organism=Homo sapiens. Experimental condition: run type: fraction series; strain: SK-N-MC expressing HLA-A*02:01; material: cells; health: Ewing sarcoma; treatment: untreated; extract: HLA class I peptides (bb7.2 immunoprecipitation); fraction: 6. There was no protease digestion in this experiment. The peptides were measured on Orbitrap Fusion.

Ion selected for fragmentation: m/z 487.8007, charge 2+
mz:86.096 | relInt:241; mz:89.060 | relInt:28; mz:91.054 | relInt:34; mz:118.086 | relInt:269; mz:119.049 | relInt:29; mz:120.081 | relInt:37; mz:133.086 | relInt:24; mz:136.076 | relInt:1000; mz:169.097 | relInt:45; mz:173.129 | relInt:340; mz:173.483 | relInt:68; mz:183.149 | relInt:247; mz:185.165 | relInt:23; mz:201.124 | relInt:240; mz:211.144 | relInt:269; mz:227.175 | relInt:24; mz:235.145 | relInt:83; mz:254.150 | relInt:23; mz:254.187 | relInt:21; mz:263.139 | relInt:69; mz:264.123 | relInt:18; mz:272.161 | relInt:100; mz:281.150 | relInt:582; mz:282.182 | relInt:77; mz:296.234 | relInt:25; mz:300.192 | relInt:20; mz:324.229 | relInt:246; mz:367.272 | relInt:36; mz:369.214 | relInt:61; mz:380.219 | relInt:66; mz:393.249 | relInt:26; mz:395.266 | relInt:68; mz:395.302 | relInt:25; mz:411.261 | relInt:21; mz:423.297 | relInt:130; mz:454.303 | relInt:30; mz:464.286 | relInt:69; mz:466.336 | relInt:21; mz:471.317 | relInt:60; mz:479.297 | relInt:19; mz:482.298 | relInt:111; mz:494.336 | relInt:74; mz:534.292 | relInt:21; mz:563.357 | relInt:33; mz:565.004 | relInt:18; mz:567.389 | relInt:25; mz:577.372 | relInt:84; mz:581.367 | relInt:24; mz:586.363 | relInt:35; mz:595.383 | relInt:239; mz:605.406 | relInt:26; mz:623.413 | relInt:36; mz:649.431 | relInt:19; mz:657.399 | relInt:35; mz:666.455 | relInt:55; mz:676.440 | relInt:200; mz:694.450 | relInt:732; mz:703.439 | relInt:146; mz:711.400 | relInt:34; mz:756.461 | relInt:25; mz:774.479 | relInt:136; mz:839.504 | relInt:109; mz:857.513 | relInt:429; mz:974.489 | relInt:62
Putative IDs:
- SLAPIIVYV | 99%
Mods: none; Molecular formula: C48H79N9O12; Monoisotopic mass: 973.5848 Da; Precursor error: +2.1 ppm; Bond coverage: 7 of 8; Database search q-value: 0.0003; From protein: Voltage-dependent L-type calcium channel subunit beta-2 (CACNB2, Q08289); Protein positions: 388-396; Taxon: Homo sapiens; Neutral mass: 973.587 Da; Order not fixed by the main ion series: S1-L2
Matched peaks:
mz,ion
86.096,imm(L/I)
118.086,y(1)
136.076,imm(Y)
169.097,int. AP
173.129,a(2)
183.149,int. PI-CO
201.124,b(2)
211.144,int. PI
227.175,int. II
254.150,b(3)-H2O
263.139,y(2)-H2O
272.161,b(3)
281.150,y(2)
282.182,int. LAP
324.229,int. PII
369.214,b(4)
380.219,y(3)
395.266,int. LAPI
423.297,int. PIIV
454.303,a(5)
464.286,b(5)-H2O
482.298,b(5)
567.389,a(6)
577.372,b(6)-H2O
586.363,int. PIIVY
595.383,b(6)
666.455,a(7)
676.440,b(7)-H2O
694.450,b(7)
703.439,y(6)
774.479,y(7)
839.504,b(8)-H2O
857.513,b(8)